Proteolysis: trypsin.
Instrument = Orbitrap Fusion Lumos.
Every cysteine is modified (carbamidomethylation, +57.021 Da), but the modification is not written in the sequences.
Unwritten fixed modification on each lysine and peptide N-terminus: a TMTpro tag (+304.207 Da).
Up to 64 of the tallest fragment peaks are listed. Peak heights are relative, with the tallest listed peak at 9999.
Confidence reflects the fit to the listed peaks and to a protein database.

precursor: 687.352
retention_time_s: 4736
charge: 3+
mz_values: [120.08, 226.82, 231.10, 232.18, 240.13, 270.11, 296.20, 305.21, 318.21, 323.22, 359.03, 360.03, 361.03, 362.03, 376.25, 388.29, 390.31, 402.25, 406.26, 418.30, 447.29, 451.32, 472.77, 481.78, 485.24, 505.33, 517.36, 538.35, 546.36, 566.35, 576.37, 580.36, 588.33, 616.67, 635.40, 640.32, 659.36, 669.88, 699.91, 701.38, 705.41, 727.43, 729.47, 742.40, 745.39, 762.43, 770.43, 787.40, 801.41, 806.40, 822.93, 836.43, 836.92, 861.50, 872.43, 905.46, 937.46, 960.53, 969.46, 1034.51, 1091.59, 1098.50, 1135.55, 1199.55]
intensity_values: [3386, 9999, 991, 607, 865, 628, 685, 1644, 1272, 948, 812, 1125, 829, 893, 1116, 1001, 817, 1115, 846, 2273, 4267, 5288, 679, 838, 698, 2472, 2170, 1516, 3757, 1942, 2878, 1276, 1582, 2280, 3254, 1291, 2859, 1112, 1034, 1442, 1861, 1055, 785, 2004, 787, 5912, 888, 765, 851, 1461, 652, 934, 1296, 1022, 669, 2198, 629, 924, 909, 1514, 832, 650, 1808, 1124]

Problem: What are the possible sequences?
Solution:
1. TVAEGVTEYM[Oxidation]AWLNR, probability 0.99

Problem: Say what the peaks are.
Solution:
cleaved tag	305.21
y3	402.25
b1	406.26
y7²⁺	485.24
b2	505.33
b3	576.37
y4	588.33
y5	659.36
b4	705.41
y6-CH4SO	742.40
b5	762.43
y6	806.40
b6	861.50
y7-CH4SO	905.46
y7	969.46
y8-CH4SO	1034.51
b8	1091.59
y8	1098.50
y9-CH4SO	1135.55
y9	1199.55

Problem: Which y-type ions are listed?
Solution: y3, y4, y5, y6, y7, y8 and y9.

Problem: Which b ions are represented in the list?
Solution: b1, b2, b3, b4, b5, b6 and b8.

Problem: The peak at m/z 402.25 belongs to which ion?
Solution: Identity of m/z 402.25: y3 - the last 3 residues (LNR), charge 1+.

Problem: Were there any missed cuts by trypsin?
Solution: There are none.